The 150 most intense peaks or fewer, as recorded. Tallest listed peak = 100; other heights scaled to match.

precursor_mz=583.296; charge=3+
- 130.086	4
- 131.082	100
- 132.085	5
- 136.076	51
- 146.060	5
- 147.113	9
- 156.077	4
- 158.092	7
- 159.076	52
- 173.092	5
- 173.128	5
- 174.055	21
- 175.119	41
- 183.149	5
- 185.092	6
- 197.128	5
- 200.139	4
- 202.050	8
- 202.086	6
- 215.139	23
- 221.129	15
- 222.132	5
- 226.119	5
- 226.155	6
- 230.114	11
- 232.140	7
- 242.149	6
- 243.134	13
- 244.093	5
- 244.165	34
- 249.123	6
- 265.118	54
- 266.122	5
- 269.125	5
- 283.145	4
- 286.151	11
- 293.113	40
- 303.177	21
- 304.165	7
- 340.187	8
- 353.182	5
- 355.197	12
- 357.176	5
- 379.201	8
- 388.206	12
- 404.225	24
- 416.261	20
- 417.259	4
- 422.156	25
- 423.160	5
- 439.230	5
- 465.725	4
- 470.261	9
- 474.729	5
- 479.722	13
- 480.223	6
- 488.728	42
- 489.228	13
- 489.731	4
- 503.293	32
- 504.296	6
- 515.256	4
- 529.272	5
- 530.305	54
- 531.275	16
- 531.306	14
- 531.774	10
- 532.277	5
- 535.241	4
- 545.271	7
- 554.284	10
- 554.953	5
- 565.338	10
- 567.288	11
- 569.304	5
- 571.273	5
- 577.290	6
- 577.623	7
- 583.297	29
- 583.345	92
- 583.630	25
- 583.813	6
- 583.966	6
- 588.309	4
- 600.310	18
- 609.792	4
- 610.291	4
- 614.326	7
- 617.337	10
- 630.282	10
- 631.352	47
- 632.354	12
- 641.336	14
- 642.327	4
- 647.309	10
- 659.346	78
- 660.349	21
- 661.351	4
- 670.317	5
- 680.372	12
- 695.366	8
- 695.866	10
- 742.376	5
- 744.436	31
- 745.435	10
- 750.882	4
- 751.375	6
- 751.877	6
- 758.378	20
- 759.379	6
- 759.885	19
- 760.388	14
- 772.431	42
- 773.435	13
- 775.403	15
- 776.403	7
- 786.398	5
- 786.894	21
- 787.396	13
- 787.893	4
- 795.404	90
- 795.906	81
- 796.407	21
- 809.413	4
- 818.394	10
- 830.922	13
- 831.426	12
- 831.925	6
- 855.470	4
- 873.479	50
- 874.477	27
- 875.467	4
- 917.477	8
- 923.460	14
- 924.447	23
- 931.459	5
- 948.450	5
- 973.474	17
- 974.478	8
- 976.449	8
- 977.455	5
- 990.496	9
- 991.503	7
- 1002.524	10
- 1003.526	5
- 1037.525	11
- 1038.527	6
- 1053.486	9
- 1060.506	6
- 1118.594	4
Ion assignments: 175.12: y1, 303.18: y2, 416.26: y3, 530.31: y4, 659.35: y5, 772.43: y6, 990.50: y7, 1118.59: y8, 695.37: y10^2+, 759.89: y11^2+, 795.40: y12^2+, 830.92: y13^2+, 554.28: y13^3+, 159.08: b2, 230.11: b3, 515.26: b5, 630.28: b6, 758.38: b7, 976.45: b8, 488.73: b8^2+, 545.27: b9^2+, 609.79: b10^2+, 158.09: y1-NH3, 286.15: y2-NH3, 641.34: y5-H2O, 973.47: y7-NH3, 750.88: y11-H2O^2+, 751.38: y11-NH3^2+, 786.40: y12-H2O^2+, 786.89: y12-NH3^2+, 249.12: b5-H2O^2+, 479.72: b8-H2O^2+, 131.08: a2, 948.45: a8, 577.29: parent-H2O^3+, 577.62: parent-NH3^3+, 583.30: parent^3+, 215.14: int(IE-CO), 242.15: int(LQ), 243.13: int(IE), 244.09: int(EN), 357.18: int(IEN), 470.26: int(IENL), 529.27: int(ERDK), 132.09: a2 13C, 480.22: b8-H2O^2+ 13C, 489.23: b8^2+ 13C, 489.73: b8^2+ 13C2, 531.31: y4 13C, 583.63: parent^3+ 13C, 583.97: parent^3+ 13C2, 610.29: b10^2+ 13C, 660.35: y5 13C, 661.35: y5 13C2, 695.87: y10^2+ 13C, 751.88: y11-NH3^2+ 13C, 759.38: b7 13C, 760.39: y11^2+ 13C, 773.44: y6 13C, 787.40: y12-NH3^2+ 13C, 787.89: y12-NH3^2+ 13C2, 795.91: y12^2+ 13C, 796.41: y12^2+ 13C2, 831.43: y13^2+ 13C, 831.93: y13^2+ 13C2, 974.48: y7-NH3 13C, 977.46: b8 13C, 991.50: y7 13C
Best match: SAAERDKW[+31.9898]IENLQR
Confidence: fairly confident
Mods: dioxidation on W8
Elemental formula: C73H118N24O26
Monoisotopic mass: 1746.8649 Da
Backbone bonds with an ion: 13 of 13
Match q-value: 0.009
Species: Mus musculus
Measured neutral mass: 1746.866 Da

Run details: Taxon: Mus musculus. Sample conditions: genotype: PSD95-GFP knock-in, Cre in CaMKII excitatory neurons; neuron type: excitatory; extract: GFP nanobody pull-down of PSD95 complexes. Proteolytic enzyme: trypsin. Instrument: LTQ; fragmentation: HCD.